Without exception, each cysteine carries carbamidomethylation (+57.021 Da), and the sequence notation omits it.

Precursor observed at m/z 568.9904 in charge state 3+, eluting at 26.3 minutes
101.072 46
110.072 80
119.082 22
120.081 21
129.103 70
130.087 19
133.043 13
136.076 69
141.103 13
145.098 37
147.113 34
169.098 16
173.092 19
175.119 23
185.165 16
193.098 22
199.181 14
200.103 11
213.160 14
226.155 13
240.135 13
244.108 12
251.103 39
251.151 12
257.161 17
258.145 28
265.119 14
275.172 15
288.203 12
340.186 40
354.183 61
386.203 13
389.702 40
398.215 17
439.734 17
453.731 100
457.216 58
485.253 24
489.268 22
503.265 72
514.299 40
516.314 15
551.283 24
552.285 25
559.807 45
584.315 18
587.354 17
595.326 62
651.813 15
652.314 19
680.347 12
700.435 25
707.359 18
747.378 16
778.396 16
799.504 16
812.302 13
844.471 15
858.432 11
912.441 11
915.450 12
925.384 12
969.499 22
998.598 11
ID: ARNDLHAQVLALQQK
Estimated probability: 99%
Modifications: none; Theoretical neutral mass: 1703.9431 Da; Precursor error: +3.7 ppm; Explained intensity: 57%; Backbone bonds with an ion: 9 of 14; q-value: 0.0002; Neutral mass: 1703.949 Da; Residues the ladder does not order: A1-D4, L5-H6, L12-Q13
Fragment annotation: 101.07 is imm. Q, 110.07 is imm. H, 129.10 is y1-H2O, 130.09 is y1-NH3, 147.11 is y1, 185.17 is int. VL-CO, 200.10 is int. AQ, 213.16 is int. VL, 251.15 is int. LH, 257.16 is y2-H2O, 258.15 is y2-NH3, 275.17 is y2, 354.18 is b6^2, 386.20 is y3-NH3, 389.70 is b7^2, 453.73 is b8^2, 457.22 is b4, 503.27 is b9^2, 516.31 is y4, 552.29 is b5-H2O, 559.81 is b10^2, 587.35 is y5, 595.33 is b11^2, 700.44 is y6, 707.36 is b6, 778.40 is b7, 799.50 is y7, 998.60 is y9

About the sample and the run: This one is from Actinia fragacea. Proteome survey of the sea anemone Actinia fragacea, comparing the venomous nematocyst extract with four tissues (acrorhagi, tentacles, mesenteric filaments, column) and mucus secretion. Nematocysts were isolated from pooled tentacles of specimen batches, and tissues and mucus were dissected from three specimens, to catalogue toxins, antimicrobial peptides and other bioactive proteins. Recorded for this sample: extract: SDT buffer protein extract, trypsin digest. The proteins had been digested by trypsin. The spectra come from Q Exactive HF, and fragmentation was by HCD.